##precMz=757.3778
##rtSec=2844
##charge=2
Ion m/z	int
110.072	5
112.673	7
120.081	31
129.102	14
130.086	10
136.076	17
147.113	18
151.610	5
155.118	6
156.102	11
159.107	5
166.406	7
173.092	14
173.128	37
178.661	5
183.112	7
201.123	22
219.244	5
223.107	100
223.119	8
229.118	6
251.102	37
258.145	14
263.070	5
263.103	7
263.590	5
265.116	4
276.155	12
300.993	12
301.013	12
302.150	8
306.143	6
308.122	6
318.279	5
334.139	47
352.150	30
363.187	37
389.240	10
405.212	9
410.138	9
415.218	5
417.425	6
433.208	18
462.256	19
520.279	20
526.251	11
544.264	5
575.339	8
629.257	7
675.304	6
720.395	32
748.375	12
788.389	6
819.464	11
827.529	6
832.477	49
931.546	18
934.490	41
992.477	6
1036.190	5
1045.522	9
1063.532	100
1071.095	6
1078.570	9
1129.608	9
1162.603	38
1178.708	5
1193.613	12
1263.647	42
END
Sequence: SYTVEDVK(+72.02)MIEK (high)
Modifications: lactylation on K8 | Chemical formula: C66H108N14O24S | Precursor error: +1.9 ppm | Intensity explained: 63% | Backbone bonds with an ion: 10 of 11 | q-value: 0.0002 | Source protein: Allergen Cr-PI-like (LOC113214392, A0A6J1TCU3) | Residues: 316-327 | Order taken from the database: S1-Y2
Marked peaks:
ion	m/z
y1-H2O	129.102
y1-NH3	130.086
immonium Y	136.076
y1	147.113
int TV-CO	173.128
int TV-H2O	183.112
int TV	201.123
a2	223.107
int VE	229.118
b2	251.102
y2-H2O	258.145
int YT	265.116
y2	276.155
b3-H2O	334.139
b3	352.150
y3	389.240
int DVK(+72.02)	415.218
b4-H2O	433.208
y4	520.279
int EDVK(+72.02)	544.264
y5	720.395
precursor-H2O++	748.375
y6	819.464
y7	934.490
y8-H2O	1045.522
y8	1063.532
y9	1162.603
y10	1263.647

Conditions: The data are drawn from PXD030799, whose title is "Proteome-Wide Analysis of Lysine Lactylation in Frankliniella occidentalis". Sample species: Frankliniella sp. BIOUG14947-G11. Recorded for this sample: material: whole insect; extract: anti-lactyllysine immunoaffinity enrichment. For digestion, trypsin was used. The instrument in this experiment was Q Exactive HF; ions were fragmented by HCD.